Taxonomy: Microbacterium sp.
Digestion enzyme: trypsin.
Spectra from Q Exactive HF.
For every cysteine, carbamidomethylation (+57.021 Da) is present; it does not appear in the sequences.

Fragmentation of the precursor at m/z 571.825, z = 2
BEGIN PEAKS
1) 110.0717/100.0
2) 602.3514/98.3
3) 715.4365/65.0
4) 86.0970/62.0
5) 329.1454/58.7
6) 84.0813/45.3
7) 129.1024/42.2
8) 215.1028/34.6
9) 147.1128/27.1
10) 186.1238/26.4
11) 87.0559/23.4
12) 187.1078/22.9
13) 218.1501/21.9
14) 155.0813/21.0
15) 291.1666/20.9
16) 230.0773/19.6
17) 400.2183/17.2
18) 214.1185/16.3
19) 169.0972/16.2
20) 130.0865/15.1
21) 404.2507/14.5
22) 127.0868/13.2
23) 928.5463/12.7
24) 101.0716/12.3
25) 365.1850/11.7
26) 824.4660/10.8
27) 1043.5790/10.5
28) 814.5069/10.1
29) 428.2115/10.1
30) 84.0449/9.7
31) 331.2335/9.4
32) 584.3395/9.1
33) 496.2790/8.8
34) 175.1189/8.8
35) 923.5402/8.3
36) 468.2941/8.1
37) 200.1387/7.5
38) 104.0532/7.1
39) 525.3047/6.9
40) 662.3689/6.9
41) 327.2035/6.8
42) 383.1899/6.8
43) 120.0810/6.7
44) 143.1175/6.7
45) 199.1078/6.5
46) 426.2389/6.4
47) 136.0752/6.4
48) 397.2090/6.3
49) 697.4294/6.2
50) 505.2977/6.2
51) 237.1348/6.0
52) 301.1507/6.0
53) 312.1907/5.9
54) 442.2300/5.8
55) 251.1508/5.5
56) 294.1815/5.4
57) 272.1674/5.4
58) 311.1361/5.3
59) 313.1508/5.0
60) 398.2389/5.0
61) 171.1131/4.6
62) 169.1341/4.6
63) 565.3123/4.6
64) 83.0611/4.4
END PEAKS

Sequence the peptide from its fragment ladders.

The neutral mass of the precursor (m/z 571.825, 2+) is 1141.635 Da.

Starting from water plus a proton (19.018), the y series reads from the C-terminus:
y1 147.1128: +128.0950 = K
y3 291.1666: +144.0538 = a gap that could be G + S
y4 404.2507: +113.0841 = L/I
y5 505.2977: +101.0470 = T
y6 602.3514: +97.0537 = P
y7 715.4365: +113.0851 = L/I
y8 814.5069: +99.0704 = V
y9 928.5463: +114.0394 = N
y10 1043.5790: +115.0327 = D
Step from the last y ion to MH+: 99.06 = V

The b series goes from the N-terminus, and its starting value is a proton (1.007):
b2 215.1028: +214.0955 = a gap that could be D + V
b3 329.1454: +114.0426 = N
b4 428.2115: +99.0661 = V

Sequence with mass gaps: VDNVLPTL[144.0538]K. L stands for leucine or isoleucine, which have the same mass.

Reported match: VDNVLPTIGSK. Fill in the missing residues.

144.0538 Da is GS, whose residues add up to 144.053.
Calculated mass 1141.634 Da; observed 1141.635 Da.

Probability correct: 99%
Peaks accounted for: imm K-NH3 84.0813 | imm L/I 86.0970 | imm N 87.0559 | y(1)-H2O+ 129.1024 | y(1)-NH3+ 130.0865 | int. IG-CO 143.1175 | y(1)+ 147.1128 | int. IG 171.1131 | int. NV-CO 186.1238 | a(2)+ 187.1078 | int. PT 199.1078 | int. NV 214.1185 | b(2)+ 215.1028 | int. DN 230.0773 | y(3)+ 291.1666 | int. LPT-H2O 294.1815 | a(3)+ 301.1507 | b(3)-H2O+ 311.1361 | int. LPT 312.1907 | int. NVL 327.2035 | b(3)+ 329.1454 | a(4)+ 400.2183 | y(4)+ 404.2507 | b(4)+ 428.2115 | int. DNVL 442.2300 | y(5)+ 505.2977 | y(6)-H2O+ 584.3395 | y(6)+ 602.3514 | y(7)-H2O+ 697.4294 | y(7)+ 715.4365 | y(8)+ 814.5069 | y(9)+ 928.5463 | y(10)+ 1043.5790